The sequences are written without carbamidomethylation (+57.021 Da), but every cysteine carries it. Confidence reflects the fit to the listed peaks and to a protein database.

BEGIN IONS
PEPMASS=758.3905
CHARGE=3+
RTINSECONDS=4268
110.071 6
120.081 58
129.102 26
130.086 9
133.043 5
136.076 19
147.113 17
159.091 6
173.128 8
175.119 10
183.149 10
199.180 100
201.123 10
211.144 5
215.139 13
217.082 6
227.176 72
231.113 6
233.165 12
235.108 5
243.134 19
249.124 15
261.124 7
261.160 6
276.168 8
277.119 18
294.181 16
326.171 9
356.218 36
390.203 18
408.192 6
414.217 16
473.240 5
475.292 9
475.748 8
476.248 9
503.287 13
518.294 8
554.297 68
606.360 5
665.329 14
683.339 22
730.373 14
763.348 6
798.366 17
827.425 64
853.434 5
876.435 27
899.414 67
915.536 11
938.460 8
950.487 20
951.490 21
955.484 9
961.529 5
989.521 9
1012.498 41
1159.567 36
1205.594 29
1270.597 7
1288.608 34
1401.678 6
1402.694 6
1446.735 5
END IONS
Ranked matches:
1. SRFEWGLITDIQPPDLETR	confident
Mods: none
Formula: C102H157N27O32
Monoisotopic mass: 2272.1488 Da
Intensity explained: 25%
Backbone bonds with an ion: 10 of 18
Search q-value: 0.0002
Observed mass: 2272.150 Da
Stretches of unproven order: S1-G6, T9-D10, P14-D15, L16-E17
Fragment annotation:
mz,ion
120.081,F immonium
159.091,W immonium
175.119,y1
276.168,y2
326.171,int. PDL
414.217,y7++
518.294,y4
730.373,y6
763.348,b6
827.425,y7
876.435,b7
938.460,y8-NH3
955.484,y8
961.529,a8
989.521,b8
1205.594,b10
1446.735,b12

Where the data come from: Digestion enzyme: trypsin. Instrument = Orbitrap Exploris 480; fragmentation = HCD.